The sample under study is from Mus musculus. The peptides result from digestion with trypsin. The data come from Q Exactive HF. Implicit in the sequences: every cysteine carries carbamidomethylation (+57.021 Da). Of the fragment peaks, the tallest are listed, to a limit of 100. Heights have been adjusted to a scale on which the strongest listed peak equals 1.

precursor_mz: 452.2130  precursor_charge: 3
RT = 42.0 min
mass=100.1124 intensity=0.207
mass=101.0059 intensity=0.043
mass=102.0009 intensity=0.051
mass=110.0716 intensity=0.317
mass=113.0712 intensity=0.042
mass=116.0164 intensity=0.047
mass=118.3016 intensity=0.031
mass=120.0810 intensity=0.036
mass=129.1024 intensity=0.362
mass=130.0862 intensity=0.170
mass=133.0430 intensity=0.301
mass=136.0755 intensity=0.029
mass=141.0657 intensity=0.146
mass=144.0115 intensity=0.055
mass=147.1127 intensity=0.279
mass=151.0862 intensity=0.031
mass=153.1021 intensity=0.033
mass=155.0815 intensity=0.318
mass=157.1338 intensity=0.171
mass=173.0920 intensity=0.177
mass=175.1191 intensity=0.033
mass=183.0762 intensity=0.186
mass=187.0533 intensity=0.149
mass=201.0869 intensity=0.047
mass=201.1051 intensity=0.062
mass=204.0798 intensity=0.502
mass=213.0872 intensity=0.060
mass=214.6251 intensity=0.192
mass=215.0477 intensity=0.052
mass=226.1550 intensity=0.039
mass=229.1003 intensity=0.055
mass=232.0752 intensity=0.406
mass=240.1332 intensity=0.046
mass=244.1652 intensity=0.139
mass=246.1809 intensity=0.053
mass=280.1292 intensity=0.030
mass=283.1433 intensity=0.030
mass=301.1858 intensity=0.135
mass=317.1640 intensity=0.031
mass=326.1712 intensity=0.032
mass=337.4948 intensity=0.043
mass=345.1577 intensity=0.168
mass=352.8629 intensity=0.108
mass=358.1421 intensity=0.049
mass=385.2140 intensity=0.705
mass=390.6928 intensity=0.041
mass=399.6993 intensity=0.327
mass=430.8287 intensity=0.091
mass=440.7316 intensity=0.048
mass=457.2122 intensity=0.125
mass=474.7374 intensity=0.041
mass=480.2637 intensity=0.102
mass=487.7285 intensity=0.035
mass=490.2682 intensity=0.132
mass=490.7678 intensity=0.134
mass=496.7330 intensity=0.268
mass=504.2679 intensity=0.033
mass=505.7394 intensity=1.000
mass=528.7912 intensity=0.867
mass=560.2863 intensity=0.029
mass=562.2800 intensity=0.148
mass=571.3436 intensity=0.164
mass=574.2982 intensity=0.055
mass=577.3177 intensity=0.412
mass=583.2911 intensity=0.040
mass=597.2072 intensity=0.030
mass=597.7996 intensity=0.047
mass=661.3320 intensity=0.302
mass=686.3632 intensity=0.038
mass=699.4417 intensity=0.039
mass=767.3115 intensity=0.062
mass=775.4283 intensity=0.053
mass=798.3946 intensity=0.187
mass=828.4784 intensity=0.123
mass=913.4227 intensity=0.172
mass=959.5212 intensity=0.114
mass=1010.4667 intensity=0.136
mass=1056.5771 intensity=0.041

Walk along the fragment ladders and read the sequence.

Precursor record: m/z 452.2130 | charge 3+ | neutral mass 1353.617 Da.

y-ion ladder, read starting at the C-terminus, from H2O plus a proton (19.018):
y1 147.1127: +128.0949 = K
y2 244.1652: +97.0525 = P
y3 301.1858: +57.0206 = G
y5 574.2982: +273.1124 = a gap that may be C(+57.02) + L/I, or S + W (this step gives no order)
y6 661.3320: +87.0338 = S
y7 798.3946: +137.0626 = H
y8 913.4227: +115.0281 = D
y9 1010.4667: +97.0440 = P
Spacing between the final y ion and MH+: 344.16 = a gap of unknown composition

b series, read from the N-terminus, beginning at a proton (1.007):
b2 232.0752: +231.0679 = a gap that may be A + C(+57.02) (this step gives no order)
b3 345.1577: +113.0825 = L/I

These steps get as far as {231.0679}LPDHS{273.1124}GPK, leaving the gaps open. Read L as L or I.

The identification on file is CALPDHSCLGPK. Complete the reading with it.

231.0679 = C[+57.0215]A (calculated 231.068)
273.1124 = C[+57.0215]L (calculated 273.115)
Calculated mass 1353.617 Da; observed 1353.617 Da.

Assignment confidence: 99%
Identified fragments: 147.1127 [y1]; 244.1652 [y2]; 301.1858 [y3]; 574.2982 [y5]; 661.3320 [y6]; 798.3946 [y7]; 399.6993 [y7²⁺]; 913.4227 [y8]; 457.2122 [y8²⁺]; 1010.4667 [y9]; 505.7394 [y9²⁺]; 337.4948 [y9³⁺]; 562.2800 [y10²⁺]; 597.7996 [y11²⁺]; 232.0752 [b2]; 345.1577 [b3]; 129.1024 [y1-H2O]; 130.0862 [y1-NH3]; 226.1550 [y2-H2O]; 390.6928 [y7-H2O²⁺]; 496.7330 [y9-H2O²⁺]; 133.0430 [a1]; 204.0798 [a2]; 317.1640 [a3]; 155.0815 [internal GP]; 213.0872 [internal PD]; 326.1712 [internal LPD]; 597.2072 [internal PDHSC]; 110.0716 [imm H]
Likely co-fragmented peptide: EAPPMEKPEVVK/3 at m/z 451.91, with 201.0869 [b2]; 246.1809 [y2]; 571.3436 [y5]; 699.4417 [y6]; 828.4784 [y7]; 959.5212 [y8]; 1056.5771 [y9]